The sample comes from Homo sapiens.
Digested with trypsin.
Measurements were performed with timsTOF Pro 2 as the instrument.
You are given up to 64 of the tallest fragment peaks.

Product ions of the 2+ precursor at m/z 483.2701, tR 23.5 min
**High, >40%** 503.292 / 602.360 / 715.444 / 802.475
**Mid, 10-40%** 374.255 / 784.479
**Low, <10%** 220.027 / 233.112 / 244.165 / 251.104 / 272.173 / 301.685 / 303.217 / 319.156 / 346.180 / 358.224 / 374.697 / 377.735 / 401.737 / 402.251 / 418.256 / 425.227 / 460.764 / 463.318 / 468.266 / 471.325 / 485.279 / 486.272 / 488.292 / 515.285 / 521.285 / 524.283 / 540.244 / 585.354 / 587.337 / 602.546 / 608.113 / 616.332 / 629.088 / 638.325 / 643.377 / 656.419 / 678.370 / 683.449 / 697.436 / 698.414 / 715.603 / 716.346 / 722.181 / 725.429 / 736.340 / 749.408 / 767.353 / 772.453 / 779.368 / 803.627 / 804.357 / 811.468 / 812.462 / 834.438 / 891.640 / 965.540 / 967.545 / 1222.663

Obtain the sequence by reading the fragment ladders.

Precursor at m/z 483.2701 and 2+, hence neutral mass 964.526 Da.

y series | from C-terminus | start H2O + H+ (19.018):
y2 303.217: +284.199 = perhaps K + R (order unknown)
y3 374.255: +71.038 = A
y4 503.292: +129.037 = E
y5 602.360: +99.068 = V
y6 715.444: +113.084 = L/I
y7 802.475: +87.031 = S
From: last y ion; to: whole peptide (MH+); difference: 163.06 = Y

Together the steps give YSLVEA<284.199>, with each open stretch written as its mass. Leu and Ile weigh the same, so both are written L.

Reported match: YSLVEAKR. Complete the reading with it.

284.199 Da is KR, whose residues add up to 284.196.
Total: 964.534 Da calculated, 964.526 Da from the precursor.

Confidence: near certain, 99%
Annotated peaks: b(2) = 251.104, y(5)^2 = 301.685, y(2) = 303.217, b(3)-18 = 346.180, y(6)^2 = 358.224, y(3) = 374.255, y(7)^2 = 401.737, y(4)-18 = 485.279, y(4)-17 = 486.272, y(4) = 503.292, y(5) = 602.360, y(6)-18 = 697.436, y(6)-17 = 698.414, y(6) = 715.444, y(7)-18 = 784.479, y(7) = 802.475, parent = 965.540